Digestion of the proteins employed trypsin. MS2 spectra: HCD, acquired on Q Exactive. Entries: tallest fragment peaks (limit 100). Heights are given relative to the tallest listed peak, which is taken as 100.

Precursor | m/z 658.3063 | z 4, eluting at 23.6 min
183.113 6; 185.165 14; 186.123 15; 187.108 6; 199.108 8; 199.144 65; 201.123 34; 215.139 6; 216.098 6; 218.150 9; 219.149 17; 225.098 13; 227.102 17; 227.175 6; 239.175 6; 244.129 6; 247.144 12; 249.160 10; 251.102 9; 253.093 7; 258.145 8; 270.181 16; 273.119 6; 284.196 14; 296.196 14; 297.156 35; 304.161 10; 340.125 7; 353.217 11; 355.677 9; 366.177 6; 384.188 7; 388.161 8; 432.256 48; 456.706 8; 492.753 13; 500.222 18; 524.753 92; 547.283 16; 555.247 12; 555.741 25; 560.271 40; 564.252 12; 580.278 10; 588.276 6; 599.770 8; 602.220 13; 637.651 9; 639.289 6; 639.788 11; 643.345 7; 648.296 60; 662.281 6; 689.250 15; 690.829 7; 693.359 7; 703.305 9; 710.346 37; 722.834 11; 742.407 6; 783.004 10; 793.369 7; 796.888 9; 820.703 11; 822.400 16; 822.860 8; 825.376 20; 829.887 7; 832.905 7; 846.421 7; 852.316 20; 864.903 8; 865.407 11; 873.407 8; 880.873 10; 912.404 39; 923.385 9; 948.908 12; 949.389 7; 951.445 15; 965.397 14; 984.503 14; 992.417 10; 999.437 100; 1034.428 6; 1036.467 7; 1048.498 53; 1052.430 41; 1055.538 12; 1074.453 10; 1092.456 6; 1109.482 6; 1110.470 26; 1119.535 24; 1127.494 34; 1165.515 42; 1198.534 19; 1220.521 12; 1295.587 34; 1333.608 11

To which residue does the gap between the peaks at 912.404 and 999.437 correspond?
Peak-to-peak difference 87.033; matches serine (S), residue mass 87.032.

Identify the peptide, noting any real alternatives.
AVISIYSHN[+0.9840]GYEPAQSSDYDKER
Probability correct: 0.95

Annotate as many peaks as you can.
| m/z | ion |
|---|---|
| 183.113 | IS-H2O internal |
| 199.108 | EP-CO internal |
| 201.123 | IS internal |
| 216.098 | QS internal |
| 225.098 | SH internal |
| 227.102 | EP internal |
| 244.129 | DK internal |
| 251.102 | YS internal |
| 253.093 | HN[+0.9840] internal |
| 258.145 | KE internal |
| 284.196 | b(3)+ |
| 297.156 | PAQ internal |
| 304.161 | y(2)+ |
| 340.125 | SHN[+0.9840] internal |
| 353.217 | b(4)-H2O+ |
| 355.677 | y(5)++ |
| 384.188 | PAQS internal |
| 388.161 | YSH internal |
| 432.256 | y(3)+ |
| 456.706 | y(7)++ |
| 500.222 | y(8)++ |
| 547.283 | y(4)+ |
| 555.247 | y(9)-H2O++ |
| 555.741 | y(9)-NH3++ |
| 564.252 | y(9)++ |
| 599.770 | y(10)++ |
| 639.289 | y(11)-H2O++ |
| 639.788 | y(11)-NH3++ |
| 648.296 | y(11)++ |
| 710.346 | y(5)+ |
| 783.004 | y(20)+++ |
| 820.703 | y(21)+++ |
| 822.860 | y(14)++ |
| 825.376 | y(6)+ |
| 912.404 | y(7)+ |
| 948.908 | y(16)++ |
| 992.417 | y(17)++ |
| 999.437 | y(8)+ |
| 1109.482 | y(9)-H2O+ |
| 1110.470 | y(9)-NH3+ |
| 1127.494 | y(9)+ |
| 1198.534 | y(10)+ |
| 1295.587 | y(11)+ |

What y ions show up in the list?
y2, y3, y4, y5, y6, y7, y8, y9, y10, y11, y14, y16, y17, y20 and y21.

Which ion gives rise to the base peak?
The m/z 999.437 peak is y(8)+, meaning the last 8 residues (SSDYDKER), charge 1+.

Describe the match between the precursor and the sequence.
Error +1.1 ppm vs. calculated m/z 658.3056.